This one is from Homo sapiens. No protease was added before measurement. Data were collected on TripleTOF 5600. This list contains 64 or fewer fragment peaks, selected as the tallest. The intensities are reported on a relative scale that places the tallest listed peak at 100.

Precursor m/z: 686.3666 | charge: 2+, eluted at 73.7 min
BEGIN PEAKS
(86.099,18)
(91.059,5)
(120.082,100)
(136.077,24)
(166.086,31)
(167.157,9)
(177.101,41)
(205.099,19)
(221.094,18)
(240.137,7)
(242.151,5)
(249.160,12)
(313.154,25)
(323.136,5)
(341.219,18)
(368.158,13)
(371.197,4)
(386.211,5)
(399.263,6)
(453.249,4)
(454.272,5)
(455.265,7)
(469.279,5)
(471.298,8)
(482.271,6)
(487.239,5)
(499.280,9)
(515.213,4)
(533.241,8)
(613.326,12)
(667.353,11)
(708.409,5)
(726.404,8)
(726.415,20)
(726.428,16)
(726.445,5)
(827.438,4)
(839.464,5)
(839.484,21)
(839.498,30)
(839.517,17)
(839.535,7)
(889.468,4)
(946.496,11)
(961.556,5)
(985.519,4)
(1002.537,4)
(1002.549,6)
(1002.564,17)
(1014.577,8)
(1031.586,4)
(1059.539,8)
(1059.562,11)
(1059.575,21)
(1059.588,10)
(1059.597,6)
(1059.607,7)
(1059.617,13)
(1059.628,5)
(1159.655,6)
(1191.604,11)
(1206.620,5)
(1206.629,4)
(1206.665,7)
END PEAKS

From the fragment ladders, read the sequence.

The 2+ precursor at m/z 686.3666 corresponds to a neutral mass of 1370.719 Da.

The y-ion series, read from the C-terminus, with a start of 19.018 (water plus a proton):
y1 166.086: +147.068 = F
y2 313.154: +147.068 = F
y4 533.241: +220.087 = tentatively G + Y, order unknown
Delta mass, final y ion to intact peptide (MH+): 838.48 = a stretch that the mass alone does not identify

b series (read from the N-terminus; start 1.007, a proton):
b(n) 386.211: +385.204 = a stretch that the mass alone does not identify
b(n) 499.280: +113.069 = L/I
b(n) 613.326: +114.046 = N
b(n) 726.415: +113.089 = L/I
b(n) 839.498: +113.083 = L/I
b(n) 1002.564: +163.066 = Y
b(n) 1059.588: +57.024 = G
b(n) 1206.665: +147.077 = F
Step from the last b ion to MH+ less water: 147.05 = F

Putting the steps together: (385.204 Da)LNLLYGFF. This is not a full sequence. Each L may be isoleucine.

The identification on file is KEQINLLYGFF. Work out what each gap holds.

The gap of 385.204 is KEQ, calculated 385.196.
Peptide mass: 1370.723 Da (calculated).

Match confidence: almost certain
Assigned peaks: 86.099 -> immonium L/I | 120.082 -> immonium F | 136.077 -> immonium Y | 166.086 -> y1+ | 177.101 -> GF-CO internal | 205.099 -> GF internal | 221.094 -> YG internal | 240.137 -> b2-H2O+ | 242.151 -> QI internal | 313.154 -> y2+ | 341.219 -> INL internal | 368.158 -> YGF internal | 386.211 -> b3+ | 469.279 -> QINL internal | 499.280 -> b4+ | 533.241 -> y4+ | 613.326 -> b5+ | 708.409 -> b6-H2O+ | 726.415 -> b6+ | 839.498 -> b7+ | 985.519 -> b8-NH3+ | 1002.564 -> b8+ | 1031.586 -> a9+ | 1059.588 -> b9+ | 1206.665 -> b10+